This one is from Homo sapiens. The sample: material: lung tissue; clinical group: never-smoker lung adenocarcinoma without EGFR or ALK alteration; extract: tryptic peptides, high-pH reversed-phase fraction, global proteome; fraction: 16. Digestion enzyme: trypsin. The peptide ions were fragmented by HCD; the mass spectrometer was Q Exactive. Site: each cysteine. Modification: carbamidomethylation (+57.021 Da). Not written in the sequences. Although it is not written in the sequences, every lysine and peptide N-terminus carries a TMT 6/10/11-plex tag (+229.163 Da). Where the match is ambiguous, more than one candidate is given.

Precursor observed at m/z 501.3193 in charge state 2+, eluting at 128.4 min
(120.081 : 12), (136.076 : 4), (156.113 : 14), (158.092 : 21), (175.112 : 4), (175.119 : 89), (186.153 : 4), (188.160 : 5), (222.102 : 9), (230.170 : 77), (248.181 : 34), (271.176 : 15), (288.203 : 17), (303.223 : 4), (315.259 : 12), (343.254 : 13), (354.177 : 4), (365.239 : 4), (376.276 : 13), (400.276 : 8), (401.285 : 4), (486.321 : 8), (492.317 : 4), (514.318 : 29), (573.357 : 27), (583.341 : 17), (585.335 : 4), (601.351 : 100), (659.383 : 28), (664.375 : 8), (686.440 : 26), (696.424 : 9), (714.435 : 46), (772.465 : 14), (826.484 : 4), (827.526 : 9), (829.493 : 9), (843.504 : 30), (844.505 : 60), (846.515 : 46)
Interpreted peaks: 601.351 -> b4, 175.119 -> y1, 230.170 -> cleaved tag, 714.435 -> b5, 514.318 -> b3, 659.383 -> y6, 573.357 -> a4, 686.440 -> a5, 158.092 -> y1-NH3, 288.203 -> y2, 583.341 -> b4-H2O, 271.176 -> y2-NH3, 343.254 -> b1, 315.259 -> a1, 696.424 -> b5-H2O, 827.526 -> b6, 486.321 -> a3, 400.276 -> b2, 492.317 -> p-H2O++, 401.285 -> y3, 585.335 -> y5-NH3
Ranked matches:
#1 LGNSLLR, 0.99
PTMs: only the fixed ones
Molecular formula: C41[13C]4H81N12[15N]O12
Error: +0.8 ppm
Share of listed intensity explained: 67%
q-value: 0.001
Protein match: Nuclear mitotic apparatus protein 1 (NUMA1, Q14980)
Observed mass: 1000.624 Da
Order not shown by the fragments: none